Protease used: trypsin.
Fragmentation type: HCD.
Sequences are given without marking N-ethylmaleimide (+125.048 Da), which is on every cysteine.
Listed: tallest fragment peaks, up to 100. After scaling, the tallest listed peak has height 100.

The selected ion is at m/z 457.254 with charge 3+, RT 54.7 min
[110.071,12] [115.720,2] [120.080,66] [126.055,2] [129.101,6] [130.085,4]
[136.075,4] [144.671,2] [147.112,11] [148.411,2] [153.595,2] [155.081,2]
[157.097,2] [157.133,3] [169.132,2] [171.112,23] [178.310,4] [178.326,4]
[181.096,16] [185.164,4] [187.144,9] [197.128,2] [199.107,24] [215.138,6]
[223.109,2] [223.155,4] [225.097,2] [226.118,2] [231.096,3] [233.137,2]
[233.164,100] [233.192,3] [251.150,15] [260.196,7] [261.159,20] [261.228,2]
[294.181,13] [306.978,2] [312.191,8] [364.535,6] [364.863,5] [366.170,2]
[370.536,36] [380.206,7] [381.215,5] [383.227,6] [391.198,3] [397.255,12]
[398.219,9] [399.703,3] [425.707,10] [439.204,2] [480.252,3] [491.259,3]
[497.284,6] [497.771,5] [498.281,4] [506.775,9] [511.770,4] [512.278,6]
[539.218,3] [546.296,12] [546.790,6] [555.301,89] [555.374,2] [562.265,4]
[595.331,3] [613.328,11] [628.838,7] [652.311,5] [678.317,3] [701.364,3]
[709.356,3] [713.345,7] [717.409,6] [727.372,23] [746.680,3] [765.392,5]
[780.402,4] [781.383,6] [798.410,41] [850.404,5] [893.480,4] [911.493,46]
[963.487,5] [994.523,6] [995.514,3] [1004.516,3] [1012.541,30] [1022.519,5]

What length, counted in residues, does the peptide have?
Peptide length = 12 residues.

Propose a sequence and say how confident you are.
#1 LFPTLANTDHLK	0.99

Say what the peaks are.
{"y1": 147.112, "y2": 260.196, "y3": 397.255, "y4": 512.278, "y5": 613.328, "y6": 727.372, "y7": 798.410, "y7^2": 399.703, "y8": 911.493, "y9": 1012.541, "y9^2": 506.775, "y10^2": 555.301, "y10^3": 370.536, "y11^2": 628.838, "b2": 261.159, "y1-H2O": 129.101, "y1-NH3": 130.085, "y6-H2O": 709.356, "y7-H2O": 780.402, "y7-NH3": 781.383, "y7-NH3^2": 391.198, "y8-H2O": 893.480, "y9-H2O": 994.523, "y9-NH3": 995.514, "y9-H2O^2": 497.771, "y10-H2O^2": 546.296, "y10-NH3^2": 546.790, "a2": 233.164, "int PT-CO": 171.112, "int PT-H2O": 181.096, "int TL-CO": 187.144, "int TL-H2O": 197.128, "int PT": 199.107, "int TL": 215.138, "int HL-CO": 223.155, "int HL": 251.150, "int PTL-H2O": 294.181, "int PTL": 312.191, "int PTLA": 383.227, "immonium H": 110.071, "immonium F": 120.080}